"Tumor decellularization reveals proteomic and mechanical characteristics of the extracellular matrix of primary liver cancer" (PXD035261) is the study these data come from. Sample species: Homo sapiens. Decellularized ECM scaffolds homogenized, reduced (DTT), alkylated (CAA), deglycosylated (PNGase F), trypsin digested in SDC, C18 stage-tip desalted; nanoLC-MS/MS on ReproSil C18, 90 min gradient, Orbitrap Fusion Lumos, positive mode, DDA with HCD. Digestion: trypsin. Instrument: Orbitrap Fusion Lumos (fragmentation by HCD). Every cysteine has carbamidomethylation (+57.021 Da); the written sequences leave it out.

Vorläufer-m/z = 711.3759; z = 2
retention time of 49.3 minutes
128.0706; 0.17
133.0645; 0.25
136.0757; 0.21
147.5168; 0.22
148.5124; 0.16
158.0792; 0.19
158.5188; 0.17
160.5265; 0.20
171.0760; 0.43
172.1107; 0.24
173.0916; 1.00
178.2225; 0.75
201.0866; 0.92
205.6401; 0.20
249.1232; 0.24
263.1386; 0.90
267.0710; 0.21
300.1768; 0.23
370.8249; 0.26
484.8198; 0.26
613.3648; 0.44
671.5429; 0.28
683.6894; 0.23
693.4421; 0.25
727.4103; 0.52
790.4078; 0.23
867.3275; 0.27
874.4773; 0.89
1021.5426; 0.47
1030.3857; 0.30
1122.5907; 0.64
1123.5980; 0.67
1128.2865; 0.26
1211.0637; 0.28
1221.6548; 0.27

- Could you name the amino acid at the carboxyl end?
  R = arginine.

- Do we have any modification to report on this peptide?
  No, none to report.

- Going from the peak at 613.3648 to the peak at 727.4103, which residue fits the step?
  They sit 114.0455 apart, and that matches asparagine (N) (residue mass 114.0429).

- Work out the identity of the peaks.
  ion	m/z
a2	173.0916
b2	201.0866
y5	613.3648
y6	727.4103
y7	874.4773
y8	1021.5426
y9	1122.5907
y9 M+1	1123.5980
y10	1221.6548

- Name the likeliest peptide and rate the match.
  AEVTFFNPVIER
Est. probability: 0.99

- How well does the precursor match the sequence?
  The calculated m/z equals 711.3748; accordingly, the error equals +1.5 ppm.

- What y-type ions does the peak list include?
  y5, y6, y7, y8, y9 and y10.

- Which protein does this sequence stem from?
  Serine/threonine-protein kinase N2 (PKN2, Q16513), residues 474 to 485.

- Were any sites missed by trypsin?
  None were missed.